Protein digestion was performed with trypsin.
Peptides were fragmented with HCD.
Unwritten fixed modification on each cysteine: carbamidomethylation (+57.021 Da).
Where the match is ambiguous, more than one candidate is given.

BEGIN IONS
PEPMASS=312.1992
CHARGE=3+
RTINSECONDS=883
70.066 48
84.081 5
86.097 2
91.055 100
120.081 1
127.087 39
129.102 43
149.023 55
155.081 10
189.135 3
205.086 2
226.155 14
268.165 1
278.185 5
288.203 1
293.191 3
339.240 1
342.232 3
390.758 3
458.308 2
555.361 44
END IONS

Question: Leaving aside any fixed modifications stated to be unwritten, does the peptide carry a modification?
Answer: Yes. On the peptide: methylation on R9.

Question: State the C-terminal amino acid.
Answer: It is arginine (R).

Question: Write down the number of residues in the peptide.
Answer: It contains 9 residues.

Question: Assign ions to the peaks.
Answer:
imm. P	70.066
y5	555.361
a2	127.087
int. PK	226.155
b2	155.081
y5++	278.185
imm. K-NH3	84.081
y7++	390.758
y6++	342.232
y1	189.135
y8+++	293.191
y4	458.308
imm. L/I	86.097
int. PGL	268.165
y2	288.203

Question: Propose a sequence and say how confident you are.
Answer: GPPKPGLVR[+14.0157] - very high, 99%